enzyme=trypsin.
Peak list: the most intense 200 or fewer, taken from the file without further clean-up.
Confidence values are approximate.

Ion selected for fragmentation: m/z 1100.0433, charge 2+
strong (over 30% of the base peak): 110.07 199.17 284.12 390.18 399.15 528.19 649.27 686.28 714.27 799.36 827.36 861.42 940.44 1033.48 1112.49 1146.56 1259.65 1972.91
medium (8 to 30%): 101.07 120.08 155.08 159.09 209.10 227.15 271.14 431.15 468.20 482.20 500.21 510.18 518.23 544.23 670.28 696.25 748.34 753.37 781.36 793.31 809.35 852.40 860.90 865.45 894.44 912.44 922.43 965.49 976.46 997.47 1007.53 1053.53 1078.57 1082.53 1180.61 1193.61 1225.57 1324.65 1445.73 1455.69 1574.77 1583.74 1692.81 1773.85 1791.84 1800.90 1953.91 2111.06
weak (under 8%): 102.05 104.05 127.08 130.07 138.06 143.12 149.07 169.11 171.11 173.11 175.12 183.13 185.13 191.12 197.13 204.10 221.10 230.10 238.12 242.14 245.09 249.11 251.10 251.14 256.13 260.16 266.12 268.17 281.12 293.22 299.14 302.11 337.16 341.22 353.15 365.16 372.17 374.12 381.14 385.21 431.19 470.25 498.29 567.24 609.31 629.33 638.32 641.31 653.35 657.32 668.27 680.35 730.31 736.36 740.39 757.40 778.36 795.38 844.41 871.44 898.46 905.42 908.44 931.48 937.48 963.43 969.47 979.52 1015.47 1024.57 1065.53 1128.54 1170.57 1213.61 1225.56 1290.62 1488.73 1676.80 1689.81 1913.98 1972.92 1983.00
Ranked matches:
- LIPGEDEWILGDLVMQHAY | very high
Share of listed intensity explained: 49% | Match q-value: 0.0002 | Precursor neutral mass: 2198.072 Da | Specificity: one end was not made by the enzyme | Residues the ladder does not order: P3-E5, H17-Y19
Matched peaks: y3 = 390.18, y4 = 518.23, y5 = 649.27, y6 = 748.34, y7 = 861.42, y8 = 976.46, y9 = 1033.48, y10 = 1146.56, y11 = 1259.65, y12 = 1445.73, y13 = 1574.77, y14 = 1689.81, y17 = 1972.91, b8 = 940.44, b9 = 1053.53, y3-H2O = 372.17, y7-NH3 = 844.41, y9-H2O = 1015.47, y10-H2O = 1128.54, b7-H2O = 736.36, b8-H2O = 922.43, b17-NH3^2 = 965.49, a8 = 912.44, internal IPG = 268.17, internal PGE = 284.12, internal QHA = 337.16, internal EDE = 374.12, internal GDLV = 385.21, internal PGED = 399.15, internal DEW = 431.15, internal MQHA = 468.20, internal PGEDE = 528.19, internal PGEDEW = 714.27, Imm-Q = 101.07, Imm-M = 104.05, Imm-H = 110.07, Imm-W = 159.09